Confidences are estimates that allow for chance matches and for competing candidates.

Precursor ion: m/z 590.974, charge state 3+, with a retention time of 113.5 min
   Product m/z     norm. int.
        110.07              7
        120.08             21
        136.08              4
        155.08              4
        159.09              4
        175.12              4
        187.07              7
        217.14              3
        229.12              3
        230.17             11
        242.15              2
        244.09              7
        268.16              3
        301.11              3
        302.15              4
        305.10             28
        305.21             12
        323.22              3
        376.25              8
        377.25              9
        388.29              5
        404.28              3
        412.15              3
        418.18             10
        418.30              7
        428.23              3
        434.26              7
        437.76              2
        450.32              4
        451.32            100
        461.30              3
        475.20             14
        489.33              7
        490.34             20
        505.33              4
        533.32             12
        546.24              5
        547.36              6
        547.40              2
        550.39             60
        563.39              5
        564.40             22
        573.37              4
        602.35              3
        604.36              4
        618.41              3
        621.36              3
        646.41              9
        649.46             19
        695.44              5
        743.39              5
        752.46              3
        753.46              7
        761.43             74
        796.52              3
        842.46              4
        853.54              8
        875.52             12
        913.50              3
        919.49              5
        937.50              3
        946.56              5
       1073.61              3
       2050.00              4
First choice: [Acetyl]-MMLGAEGGEGFVVK[TMTpro] (prob. 99%)
Modifications: acetylation on the N-terminus and a TMTpro tag on K14 | Calculated monoisotopic mass: 1769.9017 Da | Matched intensity: 47% | Cleavages seen: 9 of 13 | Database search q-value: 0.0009 | Source protein: Heterogeneous nuclear ribonucleoprotein H (Hnrnph1, O35737) | Residues: 1-14 | Precursor neutral mass: 1769.900 Da | Residues whose order the peaks leave open: M1-M2, E6-E9
Explained peaks: 451.32 -> y1 | 550.39 -> y2 | 649.46 -> y3 | 796.52 -> y4 | 853.54 -> y5 | 305.10 -> b2 | 418.18 -> b3 | 475.20 -> b4 | 546.24 -> b5 | 187.07 -> int(EG) | 242.15 -> int(LGA) | 244.09 -> int(EGG) | 301.11 -> int(GGEG) | 302.15 -> int(MLG) | 120.08 -> immonium F | 305.21 -> cleaved tag
Probably co-isolated: [TMTpro]-EVLDIAAGMIK[TMTpro] (3+, m/z 590.02): 533.32 -> b2 | 564.40 -> y2 | 646.41 -> b3 | 695.44 -> y3 | 752.46 -> y4 | 761.43 -> b4 | 1073.61 -> b8

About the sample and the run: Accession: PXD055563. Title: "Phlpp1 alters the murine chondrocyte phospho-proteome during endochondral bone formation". The sample derives from Mus musculus. Digestion: trypsin. Note that the instrument was Orbitrap Fusion Lumos.